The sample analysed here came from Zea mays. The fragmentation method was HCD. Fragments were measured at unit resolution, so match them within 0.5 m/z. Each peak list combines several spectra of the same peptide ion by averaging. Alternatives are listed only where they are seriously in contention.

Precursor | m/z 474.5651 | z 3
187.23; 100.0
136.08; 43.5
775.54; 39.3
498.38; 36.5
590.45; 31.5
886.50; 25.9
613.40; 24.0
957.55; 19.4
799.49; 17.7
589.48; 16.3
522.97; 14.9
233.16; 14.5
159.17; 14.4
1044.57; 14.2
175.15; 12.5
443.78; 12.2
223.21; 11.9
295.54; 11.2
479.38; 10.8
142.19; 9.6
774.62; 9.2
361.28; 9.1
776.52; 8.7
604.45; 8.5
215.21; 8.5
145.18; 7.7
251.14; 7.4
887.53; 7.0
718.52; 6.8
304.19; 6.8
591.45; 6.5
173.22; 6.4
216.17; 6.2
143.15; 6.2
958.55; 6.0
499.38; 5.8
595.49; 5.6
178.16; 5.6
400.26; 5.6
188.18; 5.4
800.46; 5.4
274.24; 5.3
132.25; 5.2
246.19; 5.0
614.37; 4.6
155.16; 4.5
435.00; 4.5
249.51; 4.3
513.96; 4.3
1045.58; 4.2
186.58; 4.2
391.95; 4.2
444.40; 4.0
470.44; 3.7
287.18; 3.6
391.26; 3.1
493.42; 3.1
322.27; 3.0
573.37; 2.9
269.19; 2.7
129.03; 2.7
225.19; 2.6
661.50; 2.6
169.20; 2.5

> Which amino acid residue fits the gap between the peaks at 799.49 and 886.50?
The two peaks differ by 87.01; this matches serine (S), residue mass 87.03.

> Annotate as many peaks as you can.
ion	m/z
Y immonium	136.08
W immonium	159.17
y1	175.15
a2	187.23
b2	215.21
b4^2+	233.16
y2	274.24
y3	361.28
y6^2+	400.26
y7^2+	443.78
y8^2+	479.38
y4	498.38
y4 isotope	499.38
y9^2+	522.97
y10^2+	604.45
y5	613.40
y5 isotope	614.37
y6	799.49
y6 isotope	800.46
y7	886.50
y7 isotope	887.53
y8	957.55
y8 isotope	958.55
y9	1044.57
y9 isotope	1045.58

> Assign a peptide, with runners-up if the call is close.
* TIYSASWDHSVR (confidence 99%)

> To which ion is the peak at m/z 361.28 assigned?
m/z 361.28 = y3; the last 3 residues (SVR), charge 1+.

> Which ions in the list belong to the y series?
y1, y2, y3, y4, y5, y6, y7, y8, y9 and y10.

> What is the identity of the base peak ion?
m/z 187.23 is assigned as a2, that is, the first 2 residues (TI), charge 1+, minus CO.